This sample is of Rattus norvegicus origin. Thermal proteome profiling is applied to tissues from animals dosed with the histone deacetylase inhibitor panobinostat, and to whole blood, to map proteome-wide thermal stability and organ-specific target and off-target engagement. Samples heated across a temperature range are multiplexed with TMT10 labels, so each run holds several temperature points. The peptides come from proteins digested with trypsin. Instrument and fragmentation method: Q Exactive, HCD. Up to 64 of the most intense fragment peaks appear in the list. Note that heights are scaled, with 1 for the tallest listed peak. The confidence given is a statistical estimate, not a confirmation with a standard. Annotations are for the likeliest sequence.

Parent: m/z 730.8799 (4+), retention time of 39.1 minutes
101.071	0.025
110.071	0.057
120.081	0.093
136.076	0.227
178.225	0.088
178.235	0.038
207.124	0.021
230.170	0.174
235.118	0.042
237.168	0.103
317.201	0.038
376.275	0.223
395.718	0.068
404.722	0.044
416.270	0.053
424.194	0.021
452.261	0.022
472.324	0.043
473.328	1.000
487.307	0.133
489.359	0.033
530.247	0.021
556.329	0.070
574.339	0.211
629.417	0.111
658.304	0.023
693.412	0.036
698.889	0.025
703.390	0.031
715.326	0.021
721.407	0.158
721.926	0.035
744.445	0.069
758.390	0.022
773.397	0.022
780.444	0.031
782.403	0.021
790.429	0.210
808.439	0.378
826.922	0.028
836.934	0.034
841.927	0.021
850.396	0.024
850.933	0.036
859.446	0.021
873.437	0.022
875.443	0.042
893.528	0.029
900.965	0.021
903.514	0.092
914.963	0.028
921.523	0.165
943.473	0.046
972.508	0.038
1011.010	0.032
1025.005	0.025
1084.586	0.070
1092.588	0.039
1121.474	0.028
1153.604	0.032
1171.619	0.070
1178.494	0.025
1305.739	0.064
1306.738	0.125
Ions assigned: 376.275 is y1; 473.328 is y2; 237.168 is y2++; 629.417 is y4; 744.445 is y5; 1092.588 is y8; 758.390 is y12++; 826.922 is y13++; 875.443 is y14++; 317.201 is b1; 416.270 is b2; 487.307 is b3; 574.339 is b4; 721.407 is b5; 808.439 is b6; 921.523 is b7; 1084.586 is b8; 1171.619 is b9; 782.403 is b13++; 850.933 is b14++; 914.963 is b15++; 943.473 is b16++; 1025.005 is b17++; 556.329 is b4-H2O; 703.390 is b5-H2O; 790.429 is b6-H2O; 903.514 is b7-H2O; 1153.604 is b9-H2O; 773.397 is b13-H2O++; 841.927 is b14-H2O++; 693.412 is a5; 780.444 is a6; 893.528 is a7; 207.124 is internal PH-CO; 235.118 is internal PH; 424.194 is internal TGHQ; 530.247 is internal PHTGH; 658.304 is internal PHTGHQ; 101.071 is immonium Q; 110.071 is immonium H; 120.081 is immonium F; 136.076 is immonium Y; 230.170 is intact tag
Assignment: (+229.16)-SVASFSIYSPHTGHQGYQDGVPK(+229.16)
P(correct): 99%
Calculated mass: 2919.4921 Da; Error: -0.5 ppm; Intensity explained: 84%; Backbone bonds with an ion: 20 of 22